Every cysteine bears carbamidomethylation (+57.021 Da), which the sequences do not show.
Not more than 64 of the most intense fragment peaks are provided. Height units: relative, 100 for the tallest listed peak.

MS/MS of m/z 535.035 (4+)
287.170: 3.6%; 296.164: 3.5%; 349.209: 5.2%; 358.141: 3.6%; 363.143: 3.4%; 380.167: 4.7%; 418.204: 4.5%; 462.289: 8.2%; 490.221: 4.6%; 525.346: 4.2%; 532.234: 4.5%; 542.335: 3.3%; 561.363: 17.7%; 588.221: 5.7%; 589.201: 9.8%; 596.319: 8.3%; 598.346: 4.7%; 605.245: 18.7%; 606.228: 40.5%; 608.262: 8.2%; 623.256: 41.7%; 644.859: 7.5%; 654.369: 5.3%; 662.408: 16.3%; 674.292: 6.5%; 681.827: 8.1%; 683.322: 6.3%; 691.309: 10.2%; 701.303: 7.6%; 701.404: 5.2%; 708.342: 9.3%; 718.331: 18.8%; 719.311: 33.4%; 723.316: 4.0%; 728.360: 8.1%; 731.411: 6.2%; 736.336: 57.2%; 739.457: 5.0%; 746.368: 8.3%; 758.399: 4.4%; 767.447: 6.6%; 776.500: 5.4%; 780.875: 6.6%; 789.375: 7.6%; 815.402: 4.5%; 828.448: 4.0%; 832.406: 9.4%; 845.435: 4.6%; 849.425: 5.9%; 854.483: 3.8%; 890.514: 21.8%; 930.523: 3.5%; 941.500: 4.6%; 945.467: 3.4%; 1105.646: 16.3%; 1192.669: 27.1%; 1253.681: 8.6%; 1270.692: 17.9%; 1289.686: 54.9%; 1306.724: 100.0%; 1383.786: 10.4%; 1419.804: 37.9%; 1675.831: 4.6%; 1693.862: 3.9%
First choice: QHNQDLINS(-h2o)SKDLTVLTTK
Posterior probability: 0.70
Other candidates: QHNQDLINSS(-h2o)KDLTVLTTK (0.10); something unlisted (0.20)
Too few site-determining ions to place the modification firmly.
Measured neutral mass: 2136.111 Da
Labelled peaks (top candidate): b6 (736.336), b5 (623.256), b5-NH3 (606.228), b6-NH3 (719.311), y8 (890.514), b6-H2O (718.331), b5-H2O (605.245), y12-H2O (1270.692), y5 (561.363), y6 (662.408), y10 (1105.646), y13-H2O (1383.786), b7-NH3 (832.406), a6 (708.342), y4 (462.289), b12²⁺ (681.827), y12²⁺ (644.859), b7 (849.425), y13²⁺ (701.404), y3 (349.209), b3 (380.167), b15 (1675.831), b4-H2O (490.221), b8-H2O (945.467), b3-NH3 (363.143)

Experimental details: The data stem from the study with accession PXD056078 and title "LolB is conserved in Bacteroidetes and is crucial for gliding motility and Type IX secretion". Organism: Flavobacterium johnsoniae. The digest was prepared with trypsin. MS used: timsTOF Pro.